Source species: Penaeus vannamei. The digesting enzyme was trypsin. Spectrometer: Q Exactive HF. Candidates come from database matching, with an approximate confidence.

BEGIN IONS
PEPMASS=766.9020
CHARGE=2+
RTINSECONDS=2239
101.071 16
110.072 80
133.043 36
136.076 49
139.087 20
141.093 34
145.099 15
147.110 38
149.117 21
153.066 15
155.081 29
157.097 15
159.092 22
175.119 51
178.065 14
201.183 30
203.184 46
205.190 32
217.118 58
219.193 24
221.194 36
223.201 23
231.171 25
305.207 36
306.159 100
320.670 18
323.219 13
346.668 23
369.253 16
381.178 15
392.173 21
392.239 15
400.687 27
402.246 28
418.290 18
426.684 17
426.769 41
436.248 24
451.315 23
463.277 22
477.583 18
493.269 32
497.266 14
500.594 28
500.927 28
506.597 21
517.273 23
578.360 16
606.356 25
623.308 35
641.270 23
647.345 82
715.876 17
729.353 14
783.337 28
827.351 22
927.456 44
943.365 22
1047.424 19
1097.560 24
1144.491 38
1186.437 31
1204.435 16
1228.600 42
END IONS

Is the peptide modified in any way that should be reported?
Yes. Modification list: an iTRAQ 8-plex tag on the N-terminus.

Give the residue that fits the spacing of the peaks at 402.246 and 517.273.
Observed difference: 115.027. Matching residue: aspartate (D). Residue mass: 115.027.

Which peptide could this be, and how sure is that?
(+304.21)-MGLPTPDDNLR
Conf.: 99%

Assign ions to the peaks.
175.12 [y1], 402.25 [y3], 436.25 [b1], 493.27 [b2], 517.27 [y4], 578.36 [a3], 606.36 [b3], 729.35 [y6], 927.46 [y8], 1097.56 [y10]

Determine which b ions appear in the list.
b1, b2 and b3.

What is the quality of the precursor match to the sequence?
The error is -5.0 ppm relative to the theoretical m/z of 766.9058.

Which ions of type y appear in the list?
y1, y3, y4, y6, y8 and y10.